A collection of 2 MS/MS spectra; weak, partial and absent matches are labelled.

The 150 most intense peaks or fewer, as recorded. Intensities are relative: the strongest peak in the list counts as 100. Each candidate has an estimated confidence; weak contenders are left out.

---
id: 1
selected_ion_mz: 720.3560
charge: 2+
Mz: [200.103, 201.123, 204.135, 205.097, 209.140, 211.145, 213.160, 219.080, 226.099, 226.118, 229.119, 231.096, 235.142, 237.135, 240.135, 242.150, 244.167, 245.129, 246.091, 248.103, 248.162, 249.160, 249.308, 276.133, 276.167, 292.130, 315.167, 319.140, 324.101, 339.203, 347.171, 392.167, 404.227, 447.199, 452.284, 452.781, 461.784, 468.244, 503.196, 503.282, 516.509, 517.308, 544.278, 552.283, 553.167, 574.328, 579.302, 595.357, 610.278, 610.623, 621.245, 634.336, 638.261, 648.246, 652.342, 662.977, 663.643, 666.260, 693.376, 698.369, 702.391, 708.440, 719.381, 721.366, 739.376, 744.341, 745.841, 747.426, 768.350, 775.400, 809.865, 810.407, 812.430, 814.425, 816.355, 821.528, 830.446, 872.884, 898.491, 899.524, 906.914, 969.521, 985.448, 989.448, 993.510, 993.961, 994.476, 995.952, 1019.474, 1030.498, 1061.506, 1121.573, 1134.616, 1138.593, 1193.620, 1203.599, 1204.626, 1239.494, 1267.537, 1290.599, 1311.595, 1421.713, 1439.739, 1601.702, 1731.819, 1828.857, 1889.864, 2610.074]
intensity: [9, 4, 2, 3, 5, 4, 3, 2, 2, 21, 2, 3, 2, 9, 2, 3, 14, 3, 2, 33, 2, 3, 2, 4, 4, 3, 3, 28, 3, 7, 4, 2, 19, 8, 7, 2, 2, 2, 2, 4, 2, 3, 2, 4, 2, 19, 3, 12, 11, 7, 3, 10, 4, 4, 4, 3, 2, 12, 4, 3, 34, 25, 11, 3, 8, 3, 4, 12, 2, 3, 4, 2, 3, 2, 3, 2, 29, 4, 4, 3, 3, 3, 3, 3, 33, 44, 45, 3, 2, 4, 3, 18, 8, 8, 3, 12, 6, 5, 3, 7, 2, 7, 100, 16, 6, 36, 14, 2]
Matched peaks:
ion	m/z
y2 +TR	276.167
y3 +Q	404.227
y4 +I	517.308
y5 +G	574.328
y6 +Q	702.391
y7 +Q	830.446
y8 +Y	993.510
y9 +Q	1121.573
b2 +(+43.01)-GF	248.103
b3 +A	319.140
b4 +Q	447.199
y7-H2O	812.430
y9-H2O++	552.283
int. FAQ	347.171
Candidate: (+43.01)-GFAQYQQGIQTR (likely, 80%)

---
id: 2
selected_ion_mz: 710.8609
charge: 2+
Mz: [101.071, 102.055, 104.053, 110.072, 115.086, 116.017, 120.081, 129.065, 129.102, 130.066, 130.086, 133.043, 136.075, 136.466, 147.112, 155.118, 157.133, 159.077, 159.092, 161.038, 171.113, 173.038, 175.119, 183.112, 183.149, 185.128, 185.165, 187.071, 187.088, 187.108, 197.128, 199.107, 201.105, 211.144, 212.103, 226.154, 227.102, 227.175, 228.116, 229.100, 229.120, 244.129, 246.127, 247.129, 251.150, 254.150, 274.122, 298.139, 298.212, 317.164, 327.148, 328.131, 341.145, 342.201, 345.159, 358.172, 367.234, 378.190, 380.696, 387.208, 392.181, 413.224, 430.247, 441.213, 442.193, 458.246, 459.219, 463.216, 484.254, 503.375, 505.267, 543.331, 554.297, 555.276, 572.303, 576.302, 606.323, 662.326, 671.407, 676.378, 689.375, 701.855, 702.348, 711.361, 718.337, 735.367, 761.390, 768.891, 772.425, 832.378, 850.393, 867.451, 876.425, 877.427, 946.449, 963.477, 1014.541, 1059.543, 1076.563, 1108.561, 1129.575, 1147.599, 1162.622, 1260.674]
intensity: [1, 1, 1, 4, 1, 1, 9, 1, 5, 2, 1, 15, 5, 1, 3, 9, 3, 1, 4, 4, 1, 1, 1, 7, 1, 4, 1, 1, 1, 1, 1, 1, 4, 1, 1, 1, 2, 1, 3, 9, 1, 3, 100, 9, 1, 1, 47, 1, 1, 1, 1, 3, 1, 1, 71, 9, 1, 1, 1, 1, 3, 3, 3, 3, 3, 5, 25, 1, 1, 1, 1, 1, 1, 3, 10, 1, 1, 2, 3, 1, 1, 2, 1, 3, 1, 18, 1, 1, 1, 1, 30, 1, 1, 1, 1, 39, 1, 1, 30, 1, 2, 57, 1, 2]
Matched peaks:
ion	m/z
y1 +K	147.112
y2 +N(-17.03)	244.129
y3 +N	358.172
y4 +T	459.219
y5 +L	572.303
y6 +Y	735.367
y7 +D	850.393
y8 +L	963.477
y9 +L	1076.563
y10 +A	1147.599
y11 +L	1260.674
b2 +C(+57.02)L	274.122
b3 +A	345.159
b4 +L	458.246
y1-H2O	129.102
y1-NH3	130.086
y2-NH3	227.102
y3-NH3	341.145
y4-H2O	441.213
y4-NH3	442.193
y5-H2O	554.297
y5-NH3	555.276
y6-NH3	718.337
y7-H2O	832.378
y8-NH3	946.449
y9-NH3	1059.543
b3-H2O	327.148
a1	133.043
a2	246.127
a3	317.164
a4	430.247
prec-H2O++	701.855
prec-NH3++	702.348
int. LA-CO	157.133
int. LA	185.128
int. LL	227.175
int. LD	229.120
int. LAL	298.212
int. LLD	342.201
int. LDY	392.181
int. LLDY	505.267
immonium Y	136.075
a2 M+1	247.129
Candidate: C(+57.02)LALLDYLTNN(-17.03)K (likely, 70%) or C(+57.02)LALLDYLTN(-17.03)NK (long shot, 5%)
Same sequence; the site is what is uncertain.

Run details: organism=Nematostella vectensis. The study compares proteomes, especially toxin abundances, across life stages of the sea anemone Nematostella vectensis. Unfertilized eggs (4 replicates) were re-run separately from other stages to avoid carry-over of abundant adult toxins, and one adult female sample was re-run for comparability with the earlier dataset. For digestion, trypsin was used. What were the spectra measured on? Q Exactive. Multiply charged fragments may be listed at their singly charged m/z, since the data were charge-deconvoluted.